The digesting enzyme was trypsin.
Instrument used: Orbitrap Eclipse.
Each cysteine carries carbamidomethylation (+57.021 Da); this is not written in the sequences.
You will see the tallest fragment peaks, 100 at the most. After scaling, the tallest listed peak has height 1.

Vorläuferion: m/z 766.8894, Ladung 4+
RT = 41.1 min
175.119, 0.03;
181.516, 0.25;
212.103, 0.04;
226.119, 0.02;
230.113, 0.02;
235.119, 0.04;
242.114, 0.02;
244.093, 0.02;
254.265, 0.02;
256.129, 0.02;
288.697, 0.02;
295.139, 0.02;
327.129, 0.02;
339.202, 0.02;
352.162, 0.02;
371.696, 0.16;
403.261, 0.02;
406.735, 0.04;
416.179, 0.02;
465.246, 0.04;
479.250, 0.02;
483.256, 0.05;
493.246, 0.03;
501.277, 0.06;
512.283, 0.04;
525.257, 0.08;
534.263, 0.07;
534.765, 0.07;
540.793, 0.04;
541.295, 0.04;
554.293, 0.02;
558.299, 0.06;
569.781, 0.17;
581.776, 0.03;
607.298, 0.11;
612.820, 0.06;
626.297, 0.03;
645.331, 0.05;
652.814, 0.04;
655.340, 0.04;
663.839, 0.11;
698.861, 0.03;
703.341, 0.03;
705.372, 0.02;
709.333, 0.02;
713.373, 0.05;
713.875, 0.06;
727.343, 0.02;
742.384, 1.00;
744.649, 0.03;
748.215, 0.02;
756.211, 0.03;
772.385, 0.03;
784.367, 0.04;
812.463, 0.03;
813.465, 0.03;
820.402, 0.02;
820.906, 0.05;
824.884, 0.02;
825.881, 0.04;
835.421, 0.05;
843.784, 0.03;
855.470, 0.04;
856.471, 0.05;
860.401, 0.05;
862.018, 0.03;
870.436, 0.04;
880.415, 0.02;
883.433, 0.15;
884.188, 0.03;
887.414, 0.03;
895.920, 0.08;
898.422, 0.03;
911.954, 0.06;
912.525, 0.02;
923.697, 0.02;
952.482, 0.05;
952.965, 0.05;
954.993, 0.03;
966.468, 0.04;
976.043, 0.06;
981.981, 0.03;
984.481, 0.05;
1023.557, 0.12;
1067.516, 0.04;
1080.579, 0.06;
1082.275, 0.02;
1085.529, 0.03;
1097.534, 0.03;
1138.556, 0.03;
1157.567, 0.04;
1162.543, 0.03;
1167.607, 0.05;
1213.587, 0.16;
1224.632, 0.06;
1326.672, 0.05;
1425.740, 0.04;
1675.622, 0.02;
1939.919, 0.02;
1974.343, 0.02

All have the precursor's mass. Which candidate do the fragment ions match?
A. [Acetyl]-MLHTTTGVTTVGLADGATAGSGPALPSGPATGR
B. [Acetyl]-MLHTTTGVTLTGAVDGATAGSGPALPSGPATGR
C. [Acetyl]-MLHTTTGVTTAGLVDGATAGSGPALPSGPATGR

Answer: C ([Acetyl]-MLHTTTGVTTAGLVDGATAGSGPALPSGPATGR). b and y ions matched in the spectrum: 25 for A, 26 for B and 29 for C.

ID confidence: very strong
Fragment matches: {"175.119": "y1", "212.103": "internal-TAG-18", "226.119": "internal-GPA", "230.113": "internal-TAG", "242.114": "internal-SGP", "244.093": "internal-DGA", "339.202": "internal-GPAL", "371.696": "y8(2+)", "501.277": "y5", "512.283": "y11(2+)", "534.263": "b10-18(2+)", "534.765": "b10-18(2+)+i", "540.793": "y12(2+)", "541.295": "y12(2+)+i", "558.299": "y6", "569.781": "b11-18(2+)", "607.298": "b12(2+)", "612.820": "y14(2+)", "626.297": "b5", "645.331": "y7", "663.839": "b13(2+)", "698.861": "y16(2+)", "709.333": "b6-18", "713.373": "b14(2+)", "713.875": "b14(2+)+i", "727.343": "b6", "742.384": "y8", "784.367": "b7", "820.402": "y19(2+)", "855.470": "y9", "883.433": "b8", "911.954": "b19-18(2+)", "954.993": "y22(2+)", "966.468": "b9-18", "984.481": "b9", "1023.557": "y11", "1067.516": "b10-18", "1080.579": "y12", "1085.529": "b10", "1138.556": "b11-18", "1167.607": "y13", "1213.587": "b12", "1224.632": "y14", "1326.672": "b13", "1425.740": "b14"}